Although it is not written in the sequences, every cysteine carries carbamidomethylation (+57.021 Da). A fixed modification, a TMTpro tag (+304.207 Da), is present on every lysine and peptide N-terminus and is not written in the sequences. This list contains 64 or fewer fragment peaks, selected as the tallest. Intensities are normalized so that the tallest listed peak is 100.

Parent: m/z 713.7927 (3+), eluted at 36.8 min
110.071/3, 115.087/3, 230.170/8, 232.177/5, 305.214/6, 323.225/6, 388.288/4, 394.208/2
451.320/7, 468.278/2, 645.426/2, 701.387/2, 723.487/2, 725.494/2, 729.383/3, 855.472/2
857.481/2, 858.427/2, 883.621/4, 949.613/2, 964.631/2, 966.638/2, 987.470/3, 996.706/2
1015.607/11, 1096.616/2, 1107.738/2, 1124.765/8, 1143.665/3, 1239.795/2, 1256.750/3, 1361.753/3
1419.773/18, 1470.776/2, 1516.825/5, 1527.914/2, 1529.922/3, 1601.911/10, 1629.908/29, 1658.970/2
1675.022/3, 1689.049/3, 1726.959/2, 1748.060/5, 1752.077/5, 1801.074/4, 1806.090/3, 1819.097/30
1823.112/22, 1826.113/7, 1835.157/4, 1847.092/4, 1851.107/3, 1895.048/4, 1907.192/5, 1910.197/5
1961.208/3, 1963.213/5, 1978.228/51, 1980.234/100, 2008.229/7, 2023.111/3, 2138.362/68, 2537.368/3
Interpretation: YKDQIKK 90%
Theoretical neutral mass: 2138.3570 Da
Precursor mass error: -0.3 ppm
Share of listed intensity explained: 10%
Backbone bonds with an ion: 6 of 6
Source protein: Charged multivesicular body protein 5 (Chmp5, Q4QQV8)
Position in protein: 45-51
Taxon: Rattus norvegicus
Neutral mass: 2138.356 Da
Residues whose order the peaks leave open: none
Ion assignments:
| m/z | ion |
|---|---|
| 1015.61 | b3 |
| 1124.77 | y4 |
| 451.32 | y1 |
| 305.21 | intact tag |
| 883.62 | y2 |
| 1689.05 | b6 |
| 1143.67 | b4 |
| 1256.75 | b5 |
| 996.71 | y3 |
| 1107.74 | y4-17 |
| 1239.80 | y5 |
| 468.28 | b1 |

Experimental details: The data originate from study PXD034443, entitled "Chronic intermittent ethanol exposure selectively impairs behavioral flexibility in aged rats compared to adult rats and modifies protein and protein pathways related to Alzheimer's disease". The sample comes from Rattus norvegicus. Experimental condition: material: hippocampus; time: aged (70 weeks old at start); tmt mix: ethanol gavage and water gavage rats; fraction: 19. Peptides were produced with trypsin as the protease. Note that the instrument was Q Exactive HF.